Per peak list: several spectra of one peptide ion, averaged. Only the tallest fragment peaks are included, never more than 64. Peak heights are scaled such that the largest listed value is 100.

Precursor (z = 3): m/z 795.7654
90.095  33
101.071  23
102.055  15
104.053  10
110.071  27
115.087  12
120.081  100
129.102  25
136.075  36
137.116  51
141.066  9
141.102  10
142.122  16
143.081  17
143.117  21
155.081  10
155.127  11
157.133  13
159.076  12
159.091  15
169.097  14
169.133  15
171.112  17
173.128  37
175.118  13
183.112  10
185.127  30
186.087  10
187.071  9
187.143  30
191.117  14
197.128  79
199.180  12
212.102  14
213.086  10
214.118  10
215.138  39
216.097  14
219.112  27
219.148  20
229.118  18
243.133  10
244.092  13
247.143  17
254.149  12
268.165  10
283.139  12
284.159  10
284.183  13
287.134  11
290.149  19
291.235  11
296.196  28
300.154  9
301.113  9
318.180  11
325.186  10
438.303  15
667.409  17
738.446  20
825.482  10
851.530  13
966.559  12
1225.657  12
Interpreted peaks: y1 at 155.127; y2 at 291.235; y3 at 438.303; y5 at 667.409; y6 at 738.446; y7 at 851.530; y8 at 966.559; y10 at 1225.657; b2 at 215.138; y1-18 at 137.116; b2-18 at 197.128; b3-18 at 296.196; a2 at 187.143; int(AAA) at 214.118; int(TNA) at 287.134; int(FAA) at 290.149; int(DIA) at 300.154; int(VFA) at 318.180; imm. Q at 101.071; imm. M at 104.053; imm. F at 120.081
Rank 1: ITVFAAASLTNAMQDIATQFK[Label:13C(6)15N(2)]K[Label:13C(6)15N(2)], probability 0.90
Molecular formula: C94[13C]12H173N23[15N]4O32S; Share of listed intensity explained: 44%; Backbone bonds with an ion: 9 of 21; Species: Escherichia coli; Order taken from the database: I1-T2, V3-A12, M13-Q14, T18-Q19

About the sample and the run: The specimen is from Escherichia coli. Dissociation method: HCD.